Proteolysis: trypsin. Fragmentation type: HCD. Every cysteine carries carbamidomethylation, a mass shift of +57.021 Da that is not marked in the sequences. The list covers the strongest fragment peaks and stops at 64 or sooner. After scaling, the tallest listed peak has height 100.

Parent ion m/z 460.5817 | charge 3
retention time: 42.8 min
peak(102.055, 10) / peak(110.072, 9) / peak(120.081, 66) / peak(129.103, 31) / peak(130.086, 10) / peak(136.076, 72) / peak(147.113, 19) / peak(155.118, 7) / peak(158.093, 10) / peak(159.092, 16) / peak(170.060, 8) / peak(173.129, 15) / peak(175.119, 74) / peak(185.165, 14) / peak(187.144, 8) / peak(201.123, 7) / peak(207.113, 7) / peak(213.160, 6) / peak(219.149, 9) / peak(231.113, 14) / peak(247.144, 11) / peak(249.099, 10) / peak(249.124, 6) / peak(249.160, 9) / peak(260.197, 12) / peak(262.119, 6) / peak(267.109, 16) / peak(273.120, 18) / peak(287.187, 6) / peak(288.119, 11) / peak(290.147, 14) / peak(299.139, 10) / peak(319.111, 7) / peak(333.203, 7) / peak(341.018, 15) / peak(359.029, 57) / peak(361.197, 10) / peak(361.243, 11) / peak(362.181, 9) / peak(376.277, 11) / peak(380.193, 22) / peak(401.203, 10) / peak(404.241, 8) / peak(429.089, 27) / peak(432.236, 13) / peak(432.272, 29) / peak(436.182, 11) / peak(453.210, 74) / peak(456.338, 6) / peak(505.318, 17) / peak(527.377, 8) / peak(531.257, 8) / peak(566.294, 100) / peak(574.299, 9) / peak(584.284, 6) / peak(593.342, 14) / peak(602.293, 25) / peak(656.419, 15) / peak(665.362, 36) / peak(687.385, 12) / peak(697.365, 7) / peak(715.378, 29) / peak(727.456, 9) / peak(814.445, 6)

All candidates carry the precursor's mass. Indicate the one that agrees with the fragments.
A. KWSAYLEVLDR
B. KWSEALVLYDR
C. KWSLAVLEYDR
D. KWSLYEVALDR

B, namely KWSEALVLYDR. The b and y ion matches total 3 for A, 10 for B, 4 for C and 3 for D.

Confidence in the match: firm, 99%
Interpreted peaks: 102.055 (immonium E), 136.076 (immonium Y), 158.093 (b2++), 159.092 (immonium W), 175.119 (y1), 185.165 (int(LV-CO)), 213.160 (int(LV)), 273.120 (y2-NH3), 287.187 (a2), 288.119 (int(SEA)), 290.147 (y2), 401.203 (int(SEAL)), 436.182 (y3-NH3), 453.210 (y3), 531.257 (b4), 566.294 (y4), 574.299 (a5), 584.284 (b5-H2O), 602.293 (b5), 665.362 (y5), 687.385 (a6), 697.365 (b6-H2O), 715.378 (b6), 814.445 (b7)